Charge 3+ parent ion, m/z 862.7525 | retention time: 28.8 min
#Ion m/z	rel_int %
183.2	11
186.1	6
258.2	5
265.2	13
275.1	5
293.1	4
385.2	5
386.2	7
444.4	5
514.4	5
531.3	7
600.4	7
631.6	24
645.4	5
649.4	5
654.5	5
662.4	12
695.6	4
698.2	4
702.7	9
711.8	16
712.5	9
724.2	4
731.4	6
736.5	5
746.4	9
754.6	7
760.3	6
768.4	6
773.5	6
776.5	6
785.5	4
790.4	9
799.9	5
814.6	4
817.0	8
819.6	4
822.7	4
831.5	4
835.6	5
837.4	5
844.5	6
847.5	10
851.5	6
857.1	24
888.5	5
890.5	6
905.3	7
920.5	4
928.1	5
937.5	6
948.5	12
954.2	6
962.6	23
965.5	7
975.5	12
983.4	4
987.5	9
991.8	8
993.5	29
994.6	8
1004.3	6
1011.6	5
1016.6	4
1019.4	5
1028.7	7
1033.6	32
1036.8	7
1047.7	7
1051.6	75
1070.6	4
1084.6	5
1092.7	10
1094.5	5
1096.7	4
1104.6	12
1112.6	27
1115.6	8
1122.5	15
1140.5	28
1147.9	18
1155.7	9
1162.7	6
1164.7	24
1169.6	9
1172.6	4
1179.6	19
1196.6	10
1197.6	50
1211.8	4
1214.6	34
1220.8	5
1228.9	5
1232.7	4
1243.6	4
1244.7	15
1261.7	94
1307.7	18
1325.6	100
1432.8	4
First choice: EYATDREQFGKPIGGFQMQQQK - 99%
Modifications: none
Formula: C113H172N32O36S
Calculated monoisotopic mass: 2585.2333 Da
Precursor mass error: +0.9 ppm
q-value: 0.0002
Neutral mass: 2585.236 Da
Order not shown by the fragments: E1-Y2, A3-D5, E7-Q8, Q20-K22
Ions assigned: y4 = 531.3 | y5 = 662.4 | y6 = 790.4 | y7 = 937.5 | y9 = 1051.6 | y10 = 1164.7 | y11 = 1261.7 | y11++ = 631.6 | y12++ = 695.6 | y17++ = 1004.3 | b2 = 293.1 | b6 = 736.5 | b8 = 993.5 | b9 = 1140.5 | b10 = 1197.6 | b11 = 1325.6 | b12++ = 711.8 | b13++ = 768.4 | b18++ = 1028.7 | b19++ = 1092.7 | y2-NH3 = 258.2 | y3-H2O = 385.2 | y3-NH3 = 386.2 | y7-NH3 = 920.5 | y9-H2O = 1033.6 | y11-NH3 = 1244.7 | b7-H2O = 847.5 | b8-H2O = 975.5 | b9-H2O = 1122.5 | b10-H2O = 1179.6 | b11-H2O = 1307.7 | a2 = 265.2 | a8 = 965.5 | a10 = 1169.6 | y20++ or b20-H2O++ = 1147.9 | precursor-H2O+++ = 857.1

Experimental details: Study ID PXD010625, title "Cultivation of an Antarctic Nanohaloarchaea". The protease used was trypsin. The experiment used Orbitrap Fusion Lumos as its mass spectrometer. MS2 resolution: low (0.5 m/z tolerance).